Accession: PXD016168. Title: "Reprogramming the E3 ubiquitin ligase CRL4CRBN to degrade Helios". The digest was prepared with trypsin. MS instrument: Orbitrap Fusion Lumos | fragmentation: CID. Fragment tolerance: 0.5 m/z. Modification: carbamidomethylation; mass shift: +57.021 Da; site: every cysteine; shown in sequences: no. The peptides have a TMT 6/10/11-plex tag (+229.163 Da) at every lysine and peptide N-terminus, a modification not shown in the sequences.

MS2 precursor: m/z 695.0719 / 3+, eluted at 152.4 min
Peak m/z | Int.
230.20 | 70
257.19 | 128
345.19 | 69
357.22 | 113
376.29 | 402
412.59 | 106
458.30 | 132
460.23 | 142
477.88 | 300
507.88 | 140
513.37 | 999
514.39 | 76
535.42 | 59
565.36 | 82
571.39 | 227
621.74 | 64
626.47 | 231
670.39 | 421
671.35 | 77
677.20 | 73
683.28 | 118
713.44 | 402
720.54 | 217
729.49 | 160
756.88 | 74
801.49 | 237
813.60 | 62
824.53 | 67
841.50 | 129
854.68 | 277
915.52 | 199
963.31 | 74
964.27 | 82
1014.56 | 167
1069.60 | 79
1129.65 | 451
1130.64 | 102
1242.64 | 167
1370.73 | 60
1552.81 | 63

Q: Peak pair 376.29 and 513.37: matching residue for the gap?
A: For a gap of 137.08, the match is histidine (H), with residue mass 137.06.

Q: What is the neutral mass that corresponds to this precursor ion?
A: 2082.194 Da, which is the difference m/z − 1.00728 multiplied by 3.

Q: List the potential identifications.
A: DIIVMNVDLQSIHK, probability 99%

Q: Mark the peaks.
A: y1 376.29, y2 513.37, y2²⁺ 257.19, y3 626.47, y4 713.44, y5 841.50, y6²⁺ 477.88, y7 1069.60, y7²⁺ 535.42, y11²⁺ 756.88, y12²⁺ 813.60, b1 345.19, b2 458.30, b3 571.39, b4 670.39, b5 801.49, b6 915.52, b7 1014.56, b7²⁺ 507.88, b8 1129.65, b8²⁺ 565.36, b9 1242.64, b9²⁺ 621.74, b10 1370.73, b11²⁺ 729.49, b13²⁺ 854.68, y5-NH3 824.53, b11-H2O²⁺ 720.54, b12-H2O 1552.81, y4²⁺ or y7³⁺ 357.22, y2+i 514.39, b4+i 671.35, b8+i 1130.64

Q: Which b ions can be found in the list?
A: b1, b2, b3, b4, b5, b6, b7, b8, b9, b10, b11 and b13.